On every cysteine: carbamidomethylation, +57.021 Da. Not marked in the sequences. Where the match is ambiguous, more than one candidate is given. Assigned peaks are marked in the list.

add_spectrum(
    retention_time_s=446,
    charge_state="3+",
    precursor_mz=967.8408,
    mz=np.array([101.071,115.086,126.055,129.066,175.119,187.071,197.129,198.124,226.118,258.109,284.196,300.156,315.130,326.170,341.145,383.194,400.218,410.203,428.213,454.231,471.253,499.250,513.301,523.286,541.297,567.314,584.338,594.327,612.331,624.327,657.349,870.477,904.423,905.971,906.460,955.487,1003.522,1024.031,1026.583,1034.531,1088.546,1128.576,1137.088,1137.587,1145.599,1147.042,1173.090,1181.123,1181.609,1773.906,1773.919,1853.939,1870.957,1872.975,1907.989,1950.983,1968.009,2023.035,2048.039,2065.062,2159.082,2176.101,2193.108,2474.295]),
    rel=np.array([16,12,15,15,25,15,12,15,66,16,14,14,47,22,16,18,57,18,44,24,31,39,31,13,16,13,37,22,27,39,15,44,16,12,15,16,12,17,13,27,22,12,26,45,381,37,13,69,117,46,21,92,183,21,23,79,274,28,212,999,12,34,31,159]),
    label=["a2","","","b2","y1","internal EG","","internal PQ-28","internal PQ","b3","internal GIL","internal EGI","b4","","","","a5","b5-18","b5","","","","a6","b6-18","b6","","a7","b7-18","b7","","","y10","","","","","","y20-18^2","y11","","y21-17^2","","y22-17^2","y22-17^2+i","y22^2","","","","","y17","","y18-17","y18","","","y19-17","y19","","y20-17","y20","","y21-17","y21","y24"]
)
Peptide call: GAEGILAPQPPPPQQHQERPGAAAIGSAR
Certainty: 0.99
Modified residues: none
Elemental formula: C125H201N41O39
Bonds covered: 14 of 28
Observed mass: 2900.501 Da

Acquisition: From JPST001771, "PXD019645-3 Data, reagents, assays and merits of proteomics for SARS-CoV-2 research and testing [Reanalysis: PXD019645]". The study provides deep proteomes of cell line models used in SARS-CoV-2 research (Calu-3, Caco-2, ACE2-transfected A549, Vero E6) and follows proteome changes upon SARS-CoV-2 infection of Vero E6 cells. It also builds spectral libraries for DIA and PRM assays of viral proteins. The sample: material: cells. The peptides come from proteins digested with trypsin. Spectra were acquired on Orbitrap Fusion Lumos.